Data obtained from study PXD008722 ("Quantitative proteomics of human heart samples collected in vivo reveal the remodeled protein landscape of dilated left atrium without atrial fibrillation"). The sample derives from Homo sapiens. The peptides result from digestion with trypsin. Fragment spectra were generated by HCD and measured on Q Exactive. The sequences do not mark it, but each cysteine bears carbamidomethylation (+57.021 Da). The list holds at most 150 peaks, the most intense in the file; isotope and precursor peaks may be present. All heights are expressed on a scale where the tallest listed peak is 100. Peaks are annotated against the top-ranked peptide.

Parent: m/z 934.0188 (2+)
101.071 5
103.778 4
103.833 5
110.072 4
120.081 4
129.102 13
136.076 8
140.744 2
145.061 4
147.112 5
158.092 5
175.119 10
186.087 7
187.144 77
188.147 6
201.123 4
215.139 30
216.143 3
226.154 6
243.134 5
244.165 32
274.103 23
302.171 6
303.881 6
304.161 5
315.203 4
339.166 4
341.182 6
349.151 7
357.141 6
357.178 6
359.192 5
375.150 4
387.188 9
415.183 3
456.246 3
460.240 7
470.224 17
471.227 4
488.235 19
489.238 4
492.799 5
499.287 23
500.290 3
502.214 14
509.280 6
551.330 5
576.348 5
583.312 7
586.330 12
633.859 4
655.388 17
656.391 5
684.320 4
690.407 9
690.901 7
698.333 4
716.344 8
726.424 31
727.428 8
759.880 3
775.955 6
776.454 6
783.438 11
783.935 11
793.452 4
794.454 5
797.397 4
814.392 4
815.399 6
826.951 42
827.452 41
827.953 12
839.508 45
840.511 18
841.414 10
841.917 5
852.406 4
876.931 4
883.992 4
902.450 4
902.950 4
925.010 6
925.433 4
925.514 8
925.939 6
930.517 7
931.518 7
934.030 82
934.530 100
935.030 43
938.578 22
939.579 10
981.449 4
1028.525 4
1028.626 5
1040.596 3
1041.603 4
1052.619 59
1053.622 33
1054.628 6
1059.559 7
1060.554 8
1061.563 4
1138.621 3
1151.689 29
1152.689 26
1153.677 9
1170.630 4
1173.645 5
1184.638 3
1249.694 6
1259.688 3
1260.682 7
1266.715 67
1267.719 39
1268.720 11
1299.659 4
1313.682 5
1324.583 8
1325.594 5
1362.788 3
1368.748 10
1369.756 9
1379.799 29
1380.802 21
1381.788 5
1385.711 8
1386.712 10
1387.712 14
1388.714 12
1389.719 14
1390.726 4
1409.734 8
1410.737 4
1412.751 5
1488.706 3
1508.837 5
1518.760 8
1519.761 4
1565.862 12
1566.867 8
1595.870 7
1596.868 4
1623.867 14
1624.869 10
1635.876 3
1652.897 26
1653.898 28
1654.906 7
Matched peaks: 147.112 = y1+, 244.165 = y2+, 315.203 = y3+, 499.287 = y5+, 655.388 = y6+, 726.424 = y7+, 839.508 = y8+, 938.578 = y9+, 1052.619 = y10+, 1151.689 = y11+, 576.348 = y11++, 1266.715 = y12+, 633.859 = y12++, 1379.799 = y13+, 690.407 = y13++, 1508.837 = y14+, 1565.862 = y15+, 783.438 = y15++, 1652.897 = y16+, 826.951 = y16++, 215.139 = b2+, 302.171 = b3+, 359.192 = b4+, 488.235 = b5+, 716.344 = b7+, 1028.525 = b10+, 1368.748 = b13+, 1623.867 = b16+, 129.102 = y1-H2O+, 226.154 = y2-H2O+, 1249.694 = y12-NH3+, 1635.876 = y16-NH3+, 341.182 = b4-H2O+, 470.224 = b5-H2O+, 583.312 = b6-H2O+, 698.333 = b7-H2O+, 797.397 = b8-H2O+, 187.144 = a2+, 460.240 = a5+, 1595.870 = a16+, 925.010 = precursor-H2O++, 145.061 = internal SG, 201.123 = internal IS, 243.134 = internal EI, 274.103 = internal SGE, 387.188 = internal ISGE, 415.183 = internal GEID, 188.147 = a2+ 13C, 216.143 = b2+ 13C, 471.227 = b5-H2O+ 13C, 489.238 = b5+ 13C, 500.290 = y5+ 13C, 656.391 = y6+ 13C, 727.428 = y7+ 13C, 783.935 = y15++ 13C, 827.452 = y16++ 13C, 827.953 = y16++ 13C2, 840.511 = y8+ 13C, 925.514 = precursor-H2O++ 13C, 939.579 = y9+ 13C, 1053.622 = y10+ 13C, 1054.628 = y10+ 13C2, 1152.689 = y11+ 13C, 1267.719 = y12+ 13C, 1268.720 = y12+ 13C2, 1369.756 = b13+ 13C, 1380.802 = y13+ 13C, 1566.867 = y15+ 13C, 1596.868 = a16+ 13C, 1624.869 = b16+ 13C, 1653.898 = y16+ 13C, 1654.906 = y16+ 13C2
Proposed peptides: {"TISGEIDVNVIARPSAPK": 0.99}
Molecular formula: C81H139N23O27; Precursor mass error: +1.1 ppm; Matched intensity: 63%; Bond coverage: 15 of 17; Protein match: Titin (TTN, Q8WZ42); Protein positions: 14402-14419; Taxon: Homo sapiens; Precursor neutral mass: 1866.023 Da
Looks chimeric with: NAYEESLEHLETFKR, charge 2, m/z 933.46; its peaks: 175.119 = y1+, 186.087 = b2+, 349.151 = b3+, 551.330 = y4+, 793.452 = y6+, 930.517 = y7+, 1059.559 = y8+, 1388.714 = y11+